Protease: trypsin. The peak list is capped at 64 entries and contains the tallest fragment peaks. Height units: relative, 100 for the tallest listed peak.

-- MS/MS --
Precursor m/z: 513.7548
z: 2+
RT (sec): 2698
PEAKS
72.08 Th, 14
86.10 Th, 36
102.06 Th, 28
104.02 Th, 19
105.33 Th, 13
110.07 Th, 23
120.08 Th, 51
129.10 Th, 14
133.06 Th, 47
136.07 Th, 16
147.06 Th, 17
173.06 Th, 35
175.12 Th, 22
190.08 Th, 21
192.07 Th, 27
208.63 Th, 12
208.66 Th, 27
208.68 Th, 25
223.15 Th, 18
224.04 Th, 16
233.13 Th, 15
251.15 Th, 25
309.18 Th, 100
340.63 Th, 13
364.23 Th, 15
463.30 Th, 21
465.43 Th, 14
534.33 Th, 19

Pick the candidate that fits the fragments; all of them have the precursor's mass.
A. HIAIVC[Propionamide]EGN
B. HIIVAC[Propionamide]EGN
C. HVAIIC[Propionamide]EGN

HIIVAC[Propionamide]EGN, option B.

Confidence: 0.99
Interpreted peaks:
- 72.08: imm(V)
- 86.10: imm(L/I)
- 102.06: imm(E)
- 110.07: imm(H)
- 133.06: y1+
- 173.06: y2-NH3+
- 190.08: y2+
- 223.15: a2+
- 251.15: b2+
- 364.23: b3+
- 463.30: b4+
- 534.33: b5+